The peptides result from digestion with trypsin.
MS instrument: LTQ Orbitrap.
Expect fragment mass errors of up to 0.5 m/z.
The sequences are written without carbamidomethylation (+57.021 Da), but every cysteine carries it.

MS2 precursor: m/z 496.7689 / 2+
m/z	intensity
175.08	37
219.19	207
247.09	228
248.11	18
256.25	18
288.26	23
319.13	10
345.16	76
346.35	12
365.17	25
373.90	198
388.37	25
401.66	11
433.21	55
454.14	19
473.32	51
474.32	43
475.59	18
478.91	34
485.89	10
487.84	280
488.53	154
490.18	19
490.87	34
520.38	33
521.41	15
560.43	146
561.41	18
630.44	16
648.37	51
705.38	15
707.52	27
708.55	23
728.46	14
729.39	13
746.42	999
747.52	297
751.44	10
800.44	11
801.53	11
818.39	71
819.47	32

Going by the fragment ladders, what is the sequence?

Precursor neutral mass is 991.523 Da (m/z 496.7689, charge state 2+).

y-ion ladder, read starting at the C-terminus, from H2O plus a proton (19.018):
y1 175.08: +156.06 = R
y2 288.26: +113.18 = L/I
y3 345.16: +56.90 = G
y4 473.32: +128.16 = K/Q
y5 560.43: +87.11 = S
y6 746.42: +185.99 = W
Step from the last y ion to MH+: 246.11 = a mass that would fit D + M, or F + V, or M(+15.99) + V

The b series is read from the N-terminus and starts from a proton (1.007):
b2 247.09: +246.08 = a mass that would fit D + M, or F + V, or M(+15.99) + V
b3 433.21: +186.12 = W
b4 520.38: +87.17 = S
b5 648.37: +127.99 = K/Q
b7 818.39: +170.02 = a mass that would fit A + V, or G + L/I
Remaining mass between the last b ion and MH+ - H2O: 156.13 = R

These singly charged ions give only part of the sequence: {246.08}WS(K/Q)GLR. L is written for L/I.

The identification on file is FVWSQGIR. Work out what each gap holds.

The gap of 246.08 is FV, calculated 246.137.
Whole peptide: calculated 991.524 Da, measured 991.523.

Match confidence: very high, 99%
Labelled peaks:
175.08 → y1
288.26 → y2
345.16 → y3
473.32 → y4
560.43 → y5
746.42 → y6
373.90 → y6^2+
247.09 → b2
433.21 → b3
520.38 → b4
648.37 → b5
818.39 → b7
219.19 → a2
487.84 → precursor-18^2+
521.41 → b4 13C
561.41 → y5 13C
747.52 → y6 13C
819.47 → b7 13C